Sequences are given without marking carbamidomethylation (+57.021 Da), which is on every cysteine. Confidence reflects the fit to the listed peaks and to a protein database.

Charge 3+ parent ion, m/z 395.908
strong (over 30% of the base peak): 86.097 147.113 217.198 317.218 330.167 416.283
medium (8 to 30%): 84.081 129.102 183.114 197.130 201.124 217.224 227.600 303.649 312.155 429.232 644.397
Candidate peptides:
#1 VTEVLDLVGLK [99%]
Modified residues: none
Intensity explained: 81%
Cleavages seen: 7 of 10
Protein: Cell division ATP-binding protein FtsE (ftsE, A0AAX1K3Y1)
Taxon: Streptococcus mutans
Precursor neutral mass: 1184.702 Da
Order not fixed by the main ion series: V1-T2, D6-L7, G9-L10
Fragment matches:
| m/z | ion |
|---|---|
| 84.081 | imm K-17 |
| 86.097 | imm L/I |
| 129.102 | y1-18 |
| 147.113 | y1 |
| 183.114 | b2-18 |
| 201.124 | b2 |
| 312.155 | b3-18 |
| 317.218 | y3 |
| 330.167 | b3 |
| 416.283 | y4 |
| 429.232 | b4 |
| 644.397 | y6 |

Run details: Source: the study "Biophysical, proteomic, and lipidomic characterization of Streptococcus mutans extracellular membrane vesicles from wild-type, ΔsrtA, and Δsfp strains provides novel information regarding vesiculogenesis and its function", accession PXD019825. This sample is of Streptococcus mutans serotype C origin. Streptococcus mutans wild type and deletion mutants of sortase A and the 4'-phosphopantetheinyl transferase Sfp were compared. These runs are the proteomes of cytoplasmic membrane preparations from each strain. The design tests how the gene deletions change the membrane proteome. Sample details: material: cytoplasmic membrane; medium: Terleckyj defined medium; genotype: sfp deletion. Enzyme used for proteolysis: trypsin. Recorded on Q Exactive HF.